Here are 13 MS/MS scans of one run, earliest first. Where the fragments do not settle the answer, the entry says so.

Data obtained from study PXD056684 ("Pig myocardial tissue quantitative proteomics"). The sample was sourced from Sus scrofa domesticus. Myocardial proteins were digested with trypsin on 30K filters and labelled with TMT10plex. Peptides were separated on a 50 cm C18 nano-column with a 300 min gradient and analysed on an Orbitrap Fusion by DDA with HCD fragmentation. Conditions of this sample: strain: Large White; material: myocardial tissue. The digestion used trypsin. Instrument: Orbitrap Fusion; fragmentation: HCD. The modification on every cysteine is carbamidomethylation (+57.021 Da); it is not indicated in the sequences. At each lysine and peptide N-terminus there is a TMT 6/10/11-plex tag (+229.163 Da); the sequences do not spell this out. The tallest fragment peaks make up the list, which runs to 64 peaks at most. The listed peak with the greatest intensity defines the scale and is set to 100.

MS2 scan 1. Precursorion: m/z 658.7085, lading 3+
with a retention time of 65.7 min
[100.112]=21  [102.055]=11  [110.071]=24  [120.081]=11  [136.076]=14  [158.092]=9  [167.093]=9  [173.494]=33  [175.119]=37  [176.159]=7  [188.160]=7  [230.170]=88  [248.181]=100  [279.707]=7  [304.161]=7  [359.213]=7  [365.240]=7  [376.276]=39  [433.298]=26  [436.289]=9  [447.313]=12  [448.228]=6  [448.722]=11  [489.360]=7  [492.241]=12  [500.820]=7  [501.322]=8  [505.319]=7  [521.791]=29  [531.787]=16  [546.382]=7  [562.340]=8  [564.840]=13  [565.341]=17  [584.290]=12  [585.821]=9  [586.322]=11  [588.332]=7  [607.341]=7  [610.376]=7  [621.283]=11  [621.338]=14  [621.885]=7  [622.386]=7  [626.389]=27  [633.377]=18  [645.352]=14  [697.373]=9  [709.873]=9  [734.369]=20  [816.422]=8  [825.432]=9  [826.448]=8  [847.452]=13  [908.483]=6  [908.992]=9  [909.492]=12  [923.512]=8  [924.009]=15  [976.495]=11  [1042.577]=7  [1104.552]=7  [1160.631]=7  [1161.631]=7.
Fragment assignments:
y1	376.276
y2	433.298
y3	562.340
y4	633.377
b7	1042.577
b7^2	521.791
b8^2	585.821
b9^2	621.338
immonium E	102.055
whole tag	230.170
b8^2 M+1	586.322
Putative peptide: LAREEVDQAVAEGK via the M+1 peak, probability 99%
Chemical formula: C79[13C]8H147N21[15N]2O28 | Calculated mass: 1972.0995 Da | Measured neutral mass: 1973.104 Da (M+1 peak)

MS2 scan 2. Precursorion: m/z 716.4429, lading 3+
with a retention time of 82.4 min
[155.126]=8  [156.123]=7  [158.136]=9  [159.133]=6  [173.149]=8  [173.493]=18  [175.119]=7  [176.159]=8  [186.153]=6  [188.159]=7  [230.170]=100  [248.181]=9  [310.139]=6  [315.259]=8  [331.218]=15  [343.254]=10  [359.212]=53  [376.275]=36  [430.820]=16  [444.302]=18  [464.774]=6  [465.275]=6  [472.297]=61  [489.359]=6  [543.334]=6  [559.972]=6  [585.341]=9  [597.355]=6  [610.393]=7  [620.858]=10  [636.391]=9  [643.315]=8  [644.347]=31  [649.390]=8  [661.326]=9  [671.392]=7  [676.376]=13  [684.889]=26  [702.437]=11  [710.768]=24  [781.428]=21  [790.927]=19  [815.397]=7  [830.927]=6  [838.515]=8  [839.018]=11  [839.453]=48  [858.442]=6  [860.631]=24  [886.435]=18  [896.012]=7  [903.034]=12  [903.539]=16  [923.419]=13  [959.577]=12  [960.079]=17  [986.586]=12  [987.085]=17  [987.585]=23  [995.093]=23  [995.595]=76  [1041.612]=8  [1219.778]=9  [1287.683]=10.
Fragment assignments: no ion series assigned
Putative peptide: unidentified
Measured neutral mass: 2146.307 Da

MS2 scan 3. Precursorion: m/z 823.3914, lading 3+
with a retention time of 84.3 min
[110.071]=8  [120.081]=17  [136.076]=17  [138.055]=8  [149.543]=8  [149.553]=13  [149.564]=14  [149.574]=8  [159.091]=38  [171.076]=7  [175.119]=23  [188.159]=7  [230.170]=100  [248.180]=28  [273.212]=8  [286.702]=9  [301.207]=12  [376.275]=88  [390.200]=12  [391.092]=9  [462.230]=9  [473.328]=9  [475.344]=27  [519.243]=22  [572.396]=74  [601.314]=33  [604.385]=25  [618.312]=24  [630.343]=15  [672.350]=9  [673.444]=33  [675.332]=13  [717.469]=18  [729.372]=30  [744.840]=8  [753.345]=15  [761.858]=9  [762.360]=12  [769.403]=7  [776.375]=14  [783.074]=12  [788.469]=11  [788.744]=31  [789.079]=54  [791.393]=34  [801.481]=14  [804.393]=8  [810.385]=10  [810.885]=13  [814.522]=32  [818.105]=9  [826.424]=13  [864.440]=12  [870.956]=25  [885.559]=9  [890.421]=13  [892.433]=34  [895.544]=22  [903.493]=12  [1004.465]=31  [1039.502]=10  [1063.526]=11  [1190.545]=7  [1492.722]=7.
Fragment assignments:
y1	376.275
y2	475.344
y3	572.396
y3^2	286.702
y4	673.444
y5	788.469
y6	903.493
y7	1063.526
b1	390.200
b2	519.243
b3	618.312
b4	675.332
b5	776.375
b6	890.421
b7	1004.465
b8	1190.545
int(CN[Deamidated]D)	391.092
immonium W	159.091
whole tag	230.170
Putative peptide: CEVGTNNWSQCN[Deamidated]DTPVK, probability 99%
Chemical formula: C97[13C]8H164N26[15N]2O36S2 | Calculated mass: 2467.1514 Da | Mass error: +0.4 ppm | Measured neutral mass: 2467.152 Da

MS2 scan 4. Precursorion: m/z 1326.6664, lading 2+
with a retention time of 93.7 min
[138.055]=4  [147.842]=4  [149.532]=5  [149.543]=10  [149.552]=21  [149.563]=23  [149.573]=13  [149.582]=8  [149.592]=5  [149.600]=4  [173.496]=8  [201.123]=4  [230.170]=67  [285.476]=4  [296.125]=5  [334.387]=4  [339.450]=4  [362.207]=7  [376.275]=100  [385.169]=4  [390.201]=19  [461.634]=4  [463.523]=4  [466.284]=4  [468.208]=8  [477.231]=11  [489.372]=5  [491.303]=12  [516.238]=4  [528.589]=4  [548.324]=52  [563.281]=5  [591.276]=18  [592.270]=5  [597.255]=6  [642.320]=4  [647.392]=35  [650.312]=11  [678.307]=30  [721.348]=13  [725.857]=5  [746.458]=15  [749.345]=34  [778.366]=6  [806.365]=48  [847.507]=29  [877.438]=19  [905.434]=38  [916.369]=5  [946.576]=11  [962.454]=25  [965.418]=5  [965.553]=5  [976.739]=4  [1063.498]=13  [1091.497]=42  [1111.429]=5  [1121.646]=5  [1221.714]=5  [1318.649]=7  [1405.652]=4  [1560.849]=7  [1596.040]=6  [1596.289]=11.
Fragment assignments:
y1	376.275
y2	491.303
y3	548.324
y4	647.392
y5	746.458
y6	847.507
y7	946.576
b1	390.201
b2	477.231
b3	591.276
b4	678.307
b5	749.345
b6	806.365
b7	905.434
b8	962.454
b9	1091.497
a1	362.207
a3	563.281
a4	650.312
a5	721.348
a6	778.366
a7	877.438
a9	1063.498
int(VT)	201.123
int(PSEA)	385.169
whole tag	230.170
Putative peptide: CSNSAGVGEPSEATEVTVVGDK via the M+1 peak, probability 99%
Chemical formula: C104[13C]8H185N27[15N]2O42S | Calculated mass: 2650.3162 Da | Measured neutral mass: 2651.318 Da (M+1 peak)

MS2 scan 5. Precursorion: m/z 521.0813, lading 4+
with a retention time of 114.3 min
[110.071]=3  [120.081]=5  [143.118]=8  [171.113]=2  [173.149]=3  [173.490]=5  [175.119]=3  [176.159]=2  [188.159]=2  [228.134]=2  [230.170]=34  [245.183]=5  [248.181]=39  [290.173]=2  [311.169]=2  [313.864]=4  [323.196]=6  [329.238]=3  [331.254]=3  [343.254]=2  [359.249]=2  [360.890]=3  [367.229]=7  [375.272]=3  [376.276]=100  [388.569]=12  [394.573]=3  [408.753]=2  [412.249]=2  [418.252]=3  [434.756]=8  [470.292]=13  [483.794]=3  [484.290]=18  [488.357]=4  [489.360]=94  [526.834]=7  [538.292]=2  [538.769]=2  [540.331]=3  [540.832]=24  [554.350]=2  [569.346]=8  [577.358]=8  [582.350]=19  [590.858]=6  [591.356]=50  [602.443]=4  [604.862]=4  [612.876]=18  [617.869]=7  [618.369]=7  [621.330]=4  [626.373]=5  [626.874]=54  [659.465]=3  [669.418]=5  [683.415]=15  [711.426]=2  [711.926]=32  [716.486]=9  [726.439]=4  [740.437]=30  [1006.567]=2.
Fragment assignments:
y1	376.276
y2	489.360
y2^2	245.183
y3	602.443
y4	716.486
b1	329.238
b9^2	683.415
b10^2	740.437
b12^3	569.346
y1-17	359.249
immonium H	110.071
whole tag	230.170
Putative peptide: VSAGHTP[Oxidation]LKNLIK, probability 35%
Measured neutral mass: 2080.296 Da

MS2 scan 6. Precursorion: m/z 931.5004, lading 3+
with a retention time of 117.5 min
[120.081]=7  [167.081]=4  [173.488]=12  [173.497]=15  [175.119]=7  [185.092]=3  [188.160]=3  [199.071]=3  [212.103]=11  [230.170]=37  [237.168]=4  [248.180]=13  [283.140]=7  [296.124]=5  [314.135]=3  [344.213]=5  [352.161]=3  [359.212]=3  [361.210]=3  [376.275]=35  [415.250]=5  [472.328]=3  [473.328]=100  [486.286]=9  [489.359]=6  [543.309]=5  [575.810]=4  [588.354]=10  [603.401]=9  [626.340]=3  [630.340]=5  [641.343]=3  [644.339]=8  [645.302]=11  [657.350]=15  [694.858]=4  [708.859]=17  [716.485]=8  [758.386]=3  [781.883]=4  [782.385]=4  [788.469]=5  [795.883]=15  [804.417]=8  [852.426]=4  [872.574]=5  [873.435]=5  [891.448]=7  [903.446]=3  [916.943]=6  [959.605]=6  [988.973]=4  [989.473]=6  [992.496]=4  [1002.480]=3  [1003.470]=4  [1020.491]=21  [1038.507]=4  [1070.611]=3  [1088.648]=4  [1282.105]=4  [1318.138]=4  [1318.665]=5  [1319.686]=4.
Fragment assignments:
y1	376.275
y2	489.359
y3	603.401
y4	716.485
y6	872.574
y7	959.605
y8	1088.648
y2-17	472.328
whole tag	230.170
Putative peptide: TREGNDLYHEM[Oxidation]IESGVINLK, probability 80%
Measured neutral mass: 2791.479 Da

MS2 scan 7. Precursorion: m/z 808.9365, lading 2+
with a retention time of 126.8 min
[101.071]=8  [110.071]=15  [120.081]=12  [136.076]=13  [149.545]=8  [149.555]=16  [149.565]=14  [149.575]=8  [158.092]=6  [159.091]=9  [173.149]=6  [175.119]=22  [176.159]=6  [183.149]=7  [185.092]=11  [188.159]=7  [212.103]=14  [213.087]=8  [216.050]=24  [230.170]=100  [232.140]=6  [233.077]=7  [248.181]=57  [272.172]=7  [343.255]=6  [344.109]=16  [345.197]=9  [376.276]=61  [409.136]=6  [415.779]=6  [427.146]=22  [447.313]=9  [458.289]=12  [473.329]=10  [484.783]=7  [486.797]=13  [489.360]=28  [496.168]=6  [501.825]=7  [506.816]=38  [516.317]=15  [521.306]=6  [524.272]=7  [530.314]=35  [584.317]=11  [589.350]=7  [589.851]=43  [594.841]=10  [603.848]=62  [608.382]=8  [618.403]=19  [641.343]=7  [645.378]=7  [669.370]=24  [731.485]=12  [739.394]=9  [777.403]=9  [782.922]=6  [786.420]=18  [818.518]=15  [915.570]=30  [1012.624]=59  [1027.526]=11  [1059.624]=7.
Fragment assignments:
y1	175.119
y2	272.172
b1	343.255
b6	786.420
y1-17	158.092
b9-18	1027.526
immonium Q	101.071
whole tag	230.170
Putative peptide: LEEAGGATSAQVPR via the M+2 peak, probability 50%
Measured neutral mass: 1615.858 Da (M+2 peak)

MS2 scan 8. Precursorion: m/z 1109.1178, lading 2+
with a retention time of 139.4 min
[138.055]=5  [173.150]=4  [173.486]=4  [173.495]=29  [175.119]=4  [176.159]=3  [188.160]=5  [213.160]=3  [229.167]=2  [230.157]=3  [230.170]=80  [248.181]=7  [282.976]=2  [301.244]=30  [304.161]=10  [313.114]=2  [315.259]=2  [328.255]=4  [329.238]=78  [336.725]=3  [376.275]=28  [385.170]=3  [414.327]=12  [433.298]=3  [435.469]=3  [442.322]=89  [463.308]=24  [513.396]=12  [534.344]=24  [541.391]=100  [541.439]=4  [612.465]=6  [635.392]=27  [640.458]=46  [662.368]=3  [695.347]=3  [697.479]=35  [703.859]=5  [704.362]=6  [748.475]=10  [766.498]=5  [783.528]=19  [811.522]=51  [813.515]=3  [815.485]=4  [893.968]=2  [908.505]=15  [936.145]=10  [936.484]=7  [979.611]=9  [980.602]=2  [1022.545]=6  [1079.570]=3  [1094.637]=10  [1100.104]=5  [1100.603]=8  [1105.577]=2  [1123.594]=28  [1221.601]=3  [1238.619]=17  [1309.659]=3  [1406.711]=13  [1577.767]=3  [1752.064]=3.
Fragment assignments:
y1	376.275
y2	463.308
y3	534.344
y4	635.392
y5	748.475
y6	908.505
y7	1022.545
y8	1123.594
y9	1238.619
y10	1309.659
y11	1406.711
y11^2	703.859
y13	1577.767
b1	329.238
b2	442.322
b3	541.391
b4	640.458
b5	697.479
b6	811.522
b8	979.611
b9	1094.637
y8-18	1105.577
y9-17	1221.601
y11-17^2	695.347
y16-17^2	936.484
a1	301.244
a2	414.327
a3	513.396
a4	612.465
a6	783.528
prec-18^2	1100.104
prec-17^2	1100.603
int(IV)	213.160
int(PAN[Deamidated]T)	385.170
whole tag	230.170
y11^2 M+1	704.362
Putative peptide: VIVVGNPAN[Deamidated]TNCLTASK, probability 99%
Chemical formula: C90[13C]8H167N23[15N]2O30S | Calculated mass: 2216.2240 Da | Mass error: -1.4 ppm | Measured neutral mass: 2216.221 Da

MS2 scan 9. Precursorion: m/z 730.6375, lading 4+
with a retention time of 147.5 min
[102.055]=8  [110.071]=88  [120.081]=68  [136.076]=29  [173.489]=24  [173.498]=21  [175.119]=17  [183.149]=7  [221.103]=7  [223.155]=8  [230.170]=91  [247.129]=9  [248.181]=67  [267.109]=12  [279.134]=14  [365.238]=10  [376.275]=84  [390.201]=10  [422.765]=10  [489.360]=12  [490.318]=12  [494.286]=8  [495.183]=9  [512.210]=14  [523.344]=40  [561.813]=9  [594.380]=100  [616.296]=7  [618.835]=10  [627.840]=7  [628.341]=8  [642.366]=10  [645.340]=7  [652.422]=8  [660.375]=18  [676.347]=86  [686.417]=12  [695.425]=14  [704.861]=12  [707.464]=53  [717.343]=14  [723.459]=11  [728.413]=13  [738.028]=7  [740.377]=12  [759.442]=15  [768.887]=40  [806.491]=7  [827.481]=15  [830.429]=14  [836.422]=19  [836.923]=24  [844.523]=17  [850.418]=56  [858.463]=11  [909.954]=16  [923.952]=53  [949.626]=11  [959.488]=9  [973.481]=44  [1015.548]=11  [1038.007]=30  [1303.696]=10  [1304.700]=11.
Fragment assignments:
y1	376.275
y2	523.344
y3	594.380
y4	707.464
y5	844.523
y5^2	422.765
b5^2	561.813
b6^2	618.835
b7^2	676.347
b8^2	704.861
b9^2	740.377
b10^2	768.887
b11^2	850.418
b12^2	923.952
b13^2	973.481
b14^2	1038.007
b15^3	738.028
a1	365.238
int(EH)	267.109
immonium E	102.055
immonium H	110.071
immonium F	120.081
immonium Y	136.076
whole tag	230.170
Putative peptide: YENEKNN[Deamidated]GAGYFVEHLAFK via the M+1 peak, probability 85%
Chemical formula: C126[13C]12H203N28[15N]3O38 | Calculated mass: 2917.5219 Da | Measured neutral mass: 2918.521 Da (M+1 peak)

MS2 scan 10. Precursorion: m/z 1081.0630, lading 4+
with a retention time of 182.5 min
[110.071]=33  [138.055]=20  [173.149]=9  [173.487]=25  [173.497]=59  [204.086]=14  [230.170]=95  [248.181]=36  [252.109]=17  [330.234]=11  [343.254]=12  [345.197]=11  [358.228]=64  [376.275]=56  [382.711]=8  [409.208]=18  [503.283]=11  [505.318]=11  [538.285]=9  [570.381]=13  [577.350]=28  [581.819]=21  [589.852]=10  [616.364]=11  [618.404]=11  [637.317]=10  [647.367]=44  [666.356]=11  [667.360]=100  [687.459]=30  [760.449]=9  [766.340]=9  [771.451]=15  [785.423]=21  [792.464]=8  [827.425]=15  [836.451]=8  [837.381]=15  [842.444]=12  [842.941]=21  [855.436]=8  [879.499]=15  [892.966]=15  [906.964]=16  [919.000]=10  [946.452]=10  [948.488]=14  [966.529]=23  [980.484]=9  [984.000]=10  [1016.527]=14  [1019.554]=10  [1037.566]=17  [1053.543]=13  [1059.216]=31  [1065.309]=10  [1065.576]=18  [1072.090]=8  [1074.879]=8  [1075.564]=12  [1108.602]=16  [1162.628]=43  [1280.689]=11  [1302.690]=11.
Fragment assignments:
y1	376.275
y4	577.350
y6	855.436
y8	1065.576
y9	1162.628
y9^2	581.819
y10^2	760.449
y12^2	919.000
b1	358.228
b4	667.360
b8	1075.564
b13^2	827.425
b24^3	1053.543
a1	330.234
int(DPPV)	409.208
int(PPVDVE)	637.317
immonium H	110.071
whole tag	230.170
Putative peptide: QPPDPPVDVEVHNPTAEAM[Oxidation]TIMWKPPLYDGGSK via the M+1 peak, probability 60%; else QPPDPPVDVEVHNPTAEAMTIM[Oxidation]WKPPLYDGGSK via the M+1 peak, probability 15%; else QPPDPPVDVEVHNP[Oxidation]TAEAMTIMWKPPLYDGGSK via the M+1 peak, probability 10%
Measured neutral mass: 4320.223 Da (M+1 peak)

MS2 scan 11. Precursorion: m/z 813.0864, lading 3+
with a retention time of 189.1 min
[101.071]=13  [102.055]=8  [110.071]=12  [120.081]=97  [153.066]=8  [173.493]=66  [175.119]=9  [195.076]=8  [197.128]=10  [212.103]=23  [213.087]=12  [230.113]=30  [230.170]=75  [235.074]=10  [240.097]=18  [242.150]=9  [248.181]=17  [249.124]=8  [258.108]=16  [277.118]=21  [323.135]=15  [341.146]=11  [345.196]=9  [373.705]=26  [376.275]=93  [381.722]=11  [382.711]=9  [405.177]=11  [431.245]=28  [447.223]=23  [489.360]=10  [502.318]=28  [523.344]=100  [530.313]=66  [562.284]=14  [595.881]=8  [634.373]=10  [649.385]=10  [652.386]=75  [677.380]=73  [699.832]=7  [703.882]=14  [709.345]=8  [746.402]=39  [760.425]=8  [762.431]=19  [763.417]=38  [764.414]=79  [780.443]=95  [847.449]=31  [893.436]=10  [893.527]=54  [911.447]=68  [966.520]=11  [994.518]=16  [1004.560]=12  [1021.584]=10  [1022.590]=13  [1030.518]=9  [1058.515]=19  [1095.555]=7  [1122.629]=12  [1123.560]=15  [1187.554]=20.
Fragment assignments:
y1	376.275
y2	523.344
y3	652.386
y4	780.443
y5	893.527
y6	1021.584
y7	1122.629
b2	431.245
b3	530.313
b4	677.380
b5	764.414
b6	911.447
b7	1058.515
b8	1187.554
y3-18	634.373
y4-18	762.431
y4-17	763.417
y4-18^2	381.722
y6-17	1004.560
b5-18	746.402
b6-64	847.449
b6-18	893.436
b7-64	994.518
b8-64	1123.560
a3	502.318
a4	649.385
a7	1030.518
int(QT-18)	212.103
int(QT)	230.113
int(SM[Oxidation])	235.074
int(EQ-18)	240.097
int(QI)	242.150
int(FE-28)	249.124
int(EQ)	258.108
int(FE)	277.118
int(FEQ)	405.177
immonium Q	101.071
immonium E	102.055
immonium F	120.081
whole tag	230.170
Putative peptide: SNVFSM[Oxidation]FEQTQIQEFK, probability 99%
Chemical formula: C104[13C]8H171N23[15N]2O33S | Calculated mass: 2436.2401 Da | Mass error: -1.1 ppm | Measured neutral mass: 2436.237 Da

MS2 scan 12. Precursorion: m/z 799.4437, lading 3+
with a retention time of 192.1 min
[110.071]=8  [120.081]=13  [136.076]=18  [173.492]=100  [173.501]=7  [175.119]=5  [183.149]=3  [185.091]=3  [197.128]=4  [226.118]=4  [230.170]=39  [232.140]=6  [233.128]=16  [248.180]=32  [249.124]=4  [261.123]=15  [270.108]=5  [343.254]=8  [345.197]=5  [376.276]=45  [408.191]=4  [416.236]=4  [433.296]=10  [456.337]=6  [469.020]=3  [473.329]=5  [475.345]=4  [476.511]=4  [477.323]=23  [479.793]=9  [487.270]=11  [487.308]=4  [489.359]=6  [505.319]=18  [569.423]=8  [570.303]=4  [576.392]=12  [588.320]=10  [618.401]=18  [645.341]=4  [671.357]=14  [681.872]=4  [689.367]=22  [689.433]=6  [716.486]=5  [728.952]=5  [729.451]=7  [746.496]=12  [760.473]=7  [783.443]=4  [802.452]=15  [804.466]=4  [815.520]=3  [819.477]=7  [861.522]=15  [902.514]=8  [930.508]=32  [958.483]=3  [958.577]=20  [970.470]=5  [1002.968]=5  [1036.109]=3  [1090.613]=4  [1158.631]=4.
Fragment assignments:
y1	376.276
y2	477.323
y3	576.392
y5	746.496
y6	861.522
y7	958.577
y7^2	479.793
b1	345.197
b2	416.236
b3	487.270
b4	588.320
b5	689.367
b6	802.452
b7	930.508
b4-18	570.303
b5-18	671.357
a7	902.514
int(PN[Deamidated]G)	270.108
int(PYF)	408.191
immonium F	120.081
immonium Y	136.076
whole tag	230.170
Putative peptide: DAATTLQPYFTPN[Deamidated]GLVTK, probability 90%
Chemical formula: C104[13C]8H176N22[15N]2O33 | Calculated mass: 2395.3041 Da | Mass error: +2.2 ppm | Measured neutral mass: 2395.309 Da

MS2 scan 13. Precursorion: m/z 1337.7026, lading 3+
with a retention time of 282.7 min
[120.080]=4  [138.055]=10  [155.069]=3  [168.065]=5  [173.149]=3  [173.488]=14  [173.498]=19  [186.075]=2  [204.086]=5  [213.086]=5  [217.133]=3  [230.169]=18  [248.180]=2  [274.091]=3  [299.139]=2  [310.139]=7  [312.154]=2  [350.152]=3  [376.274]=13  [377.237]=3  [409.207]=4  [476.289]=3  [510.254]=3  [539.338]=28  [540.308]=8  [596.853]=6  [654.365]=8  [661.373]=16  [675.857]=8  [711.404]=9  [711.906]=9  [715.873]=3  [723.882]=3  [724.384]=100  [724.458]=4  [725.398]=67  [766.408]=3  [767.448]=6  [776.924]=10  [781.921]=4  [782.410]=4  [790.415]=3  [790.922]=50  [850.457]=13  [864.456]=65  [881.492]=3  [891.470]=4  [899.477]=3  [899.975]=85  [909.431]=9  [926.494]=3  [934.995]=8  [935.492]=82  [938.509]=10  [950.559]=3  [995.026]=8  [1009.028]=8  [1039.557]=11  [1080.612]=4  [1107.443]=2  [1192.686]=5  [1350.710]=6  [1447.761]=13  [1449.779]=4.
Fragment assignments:
y1	376.274
b1	377.237
b4	950.559
b5^2	540.308
b6	1192.686
b6^2	596.853
b7^2	654.365
immonium F	120.080
whole tag	230.169
Putative peptide: FDKTELDDNHM[Oxidation]VVRNDGILQEVHHTSEK via the M+1 peak, probability 35%
Measured neutral mass: 4010.086 Da (M+1 peak)